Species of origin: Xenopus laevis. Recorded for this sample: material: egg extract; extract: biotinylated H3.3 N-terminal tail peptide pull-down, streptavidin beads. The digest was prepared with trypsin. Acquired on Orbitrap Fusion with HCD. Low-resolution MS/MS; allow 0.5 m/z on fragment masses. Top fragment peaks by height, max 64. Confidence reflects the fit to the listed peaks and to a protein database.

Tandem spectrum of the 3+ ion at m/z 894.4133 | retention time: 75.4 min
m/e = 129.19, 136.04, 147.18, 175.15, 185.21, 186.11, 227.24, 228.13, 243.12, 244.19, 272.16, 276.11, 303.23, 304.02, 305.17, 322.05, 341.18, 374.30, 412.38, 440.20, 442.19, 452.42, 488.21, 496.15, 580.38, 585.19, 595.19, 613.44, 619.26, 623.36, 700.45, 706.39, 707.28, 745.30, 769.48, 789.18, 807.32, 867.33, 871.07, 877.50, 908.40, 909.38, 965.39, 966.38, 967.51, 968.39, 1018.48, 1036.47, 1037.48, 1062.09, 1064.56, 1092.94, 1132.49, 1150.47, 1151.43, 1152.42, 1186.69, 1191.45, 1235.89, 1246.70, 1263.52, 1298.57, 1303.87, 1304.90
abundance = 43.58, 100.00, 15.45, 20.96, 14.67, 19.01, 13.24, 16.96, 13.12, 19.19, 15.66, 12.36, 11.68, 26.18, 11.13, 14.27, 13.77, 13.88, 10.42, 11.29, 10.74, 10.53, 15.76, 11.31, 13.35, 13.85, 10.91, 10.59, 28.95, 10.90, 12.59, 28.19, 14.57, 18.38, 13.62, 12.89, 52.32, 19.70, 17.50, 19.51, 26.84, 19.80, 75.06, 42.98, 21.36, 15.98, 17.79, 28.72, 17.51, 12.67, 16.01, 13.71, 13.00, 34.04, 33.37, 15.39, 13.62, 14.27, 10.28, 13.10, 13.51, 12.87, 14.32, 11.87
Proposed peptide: GTYFQGNSITDYALNAGTTSMNAQR
Conf.: near certain
Not ruled out: none in contention
PTMs: none
Elemental formula: C113H173N33O41S
Calculated monoisotopic mass: 2680.2187 Da
Mass error: -0.3 ppm
Intensity explained: 48%
Bond coverage: 13 of 24
Protein match: Midasin (XELAEV_18027277mg, A0A974HJW6)
Organism: Xenopus laevis
Assigned peaks: imm. Y (136.04) | y1 (175.15) | y2 (303.23) | b3-H2O (304.02) | b3 (322.05) | y3 (374.30) | y4 (488.21) | y5 (619.26) | y6 (706.39) | y6 M+1 (707.28) | y7 (807.32) | y8 (908.40) | y8 M+1 (909.38) | y9 (965.39) | y9 M+1 (966.38) | y10-H2O (1018.48) | y10 (1036.47) | y10 M+1 (1037.48) | y11-H2O (1132.49) | y11 (1150.47) | y12 (1263.52)